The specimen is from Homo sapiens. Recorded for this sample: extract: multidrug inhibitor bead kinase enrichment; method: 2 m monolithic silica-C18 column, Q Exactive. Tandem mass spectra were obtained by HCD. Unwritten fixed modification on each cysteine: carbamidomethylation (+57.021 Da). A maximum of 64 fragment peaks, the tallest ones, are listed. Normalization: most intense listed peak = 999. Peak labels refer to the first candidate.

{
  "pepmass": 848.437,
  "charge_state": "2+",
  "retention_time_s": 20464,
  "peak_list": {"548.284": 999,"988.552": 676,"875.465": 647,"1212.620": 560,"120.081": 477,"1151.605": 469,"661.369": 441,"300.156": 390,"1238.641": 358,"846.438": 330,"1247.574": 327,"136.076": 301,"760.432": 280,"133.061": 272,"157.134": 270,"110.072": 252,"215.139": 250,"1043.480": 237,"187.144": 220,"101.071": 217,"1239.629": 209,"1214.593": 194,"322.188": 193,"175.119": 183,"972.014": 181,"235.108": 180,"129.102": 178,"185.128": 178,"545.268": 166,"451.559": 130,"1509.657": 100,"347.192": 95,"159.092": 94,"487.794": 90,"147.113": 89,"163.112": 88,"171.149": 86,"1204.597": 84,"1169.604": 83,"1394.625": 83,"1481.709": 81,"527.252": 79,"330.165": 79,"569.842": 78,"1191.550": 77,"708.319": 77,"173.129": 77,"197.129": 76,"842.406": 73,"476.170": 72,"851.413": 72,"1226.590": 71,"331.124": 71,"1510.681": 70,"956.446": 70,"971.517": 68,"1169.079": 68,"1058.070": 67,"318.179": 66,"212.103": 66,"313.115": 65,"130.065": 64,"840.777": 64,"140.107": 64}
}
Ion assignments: 175.119: y1 | 322.188: y2 | 548.284: y4 | 661.369: y5 | 760.432: y6 | 875.465: y7 | 988.552: y8 | 1151.605: y9 | 1238.641: y10 | 1481.709: y12 | 215.139: b2 | 330.165: b3 | 708.319: b6 | 971.517: y8-NH3 | 197.129: b2-H2O | 527.252: b5-H2O | 187.144: a2 | 313.115: internal-DQS-H2O | 331.124: internal-DQS | 101.071: Q immonium | 120.081: F immonium | 136.076: Y immonium
Assignment: LTDQSYIDVLPEFR (confidence 99%)
Mods: none | Molecular formula: C77H118N18O25 | Theoretical neutral mass: 1694.8516 Da | Share of listed intensity explained: 51% | Protein match: Hepatocyte growth factor receptor (MET, P08581) | Position in protein: 229-242 | Protein's organism: Homo sapiens | Precursor neutral mass: 1694.859 Da | Residues the ladder does not order: L1-T2, P11-E12
Further peaks fit a co-eluting peptide: IADFGFSNEFTFGNK/2 at m/z 847.40, with 147.113: y1 | 185.128: b2 | 300.156: b3 | 318.179: y3 | 842.406: y7 | 956.446: y8 | 1043.480: y9 | 1247.574: y11 | 1509.657: y13